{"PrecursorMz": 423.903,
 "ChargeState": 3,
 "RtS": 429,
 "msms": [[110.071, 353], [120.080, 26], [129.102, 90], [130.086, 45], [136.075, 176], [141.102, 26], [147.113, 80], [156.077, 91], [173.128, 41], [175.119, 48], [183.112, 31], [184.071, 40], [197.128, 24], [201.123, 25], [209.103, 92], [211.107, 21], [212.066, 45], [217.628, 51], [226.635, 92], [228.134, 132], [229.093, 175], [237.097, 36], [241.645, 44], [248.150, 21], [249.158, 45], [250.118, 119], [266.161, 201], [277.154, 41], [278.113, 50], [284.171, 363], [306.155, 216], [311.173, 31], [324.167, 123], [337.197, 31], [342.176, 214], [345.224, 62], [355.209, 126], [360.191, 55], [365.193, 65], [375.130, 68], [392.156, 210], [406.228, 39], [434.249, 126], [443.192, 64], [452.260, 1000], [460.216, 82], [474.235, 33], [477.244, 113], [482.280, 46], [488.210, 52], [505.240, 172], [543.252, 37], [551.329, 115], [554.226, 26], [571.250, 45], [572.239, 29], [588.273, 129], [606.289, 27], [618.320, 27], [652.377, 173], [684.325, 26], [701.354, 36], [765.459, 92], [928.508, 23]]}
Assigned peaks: y4 = 452.26, y2 = 284.17, imm. H = 110.07, int(PAH) = 306.16, b3 = 342.18, int(NNY) = 392.16, y2-18 = 266.16, imm. Y = 136.08, int(NN) = 229.09, y6 = 652.38, b4 = 505.24, b2 = 228.13, y4-18 = 434.25, y3 = 355.21, b3-18 = 324.17, int(NY-28) = 250.12, y5 = 551.33, a4 = 477.24, int(AH) = 209.10, y4^2 = 226.64, y7 = 765.46, y1-18 = 129.10, y1 = 147.11, b4-17 = 488.21, int(NY) = 278.11, int(YL-28) = 249.16, y1-17 = 130.09, int(TV-28) = 173.13, int(YL) = 277.15, b6-18 = 701.35, y3-18 = 337.20, int(TV-18) = 183.11, b5 = 618.32, int(TV) = 201.12, int(VP) = 197.13, b2-17 = 211.11
Match: INNYLTVPAHK - 99%
Matched intensity: 79%
Backbone bonds with an ion: 9 of 10
Order not shown by the fragments: I1-N2

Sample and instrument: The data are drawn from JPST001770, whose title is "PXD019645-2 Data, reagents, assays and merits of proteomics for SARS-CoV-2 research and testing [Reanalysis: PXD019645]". Digestion enzyme: trypsin. These spectra were measured on Orbitrap Fusion Lumos.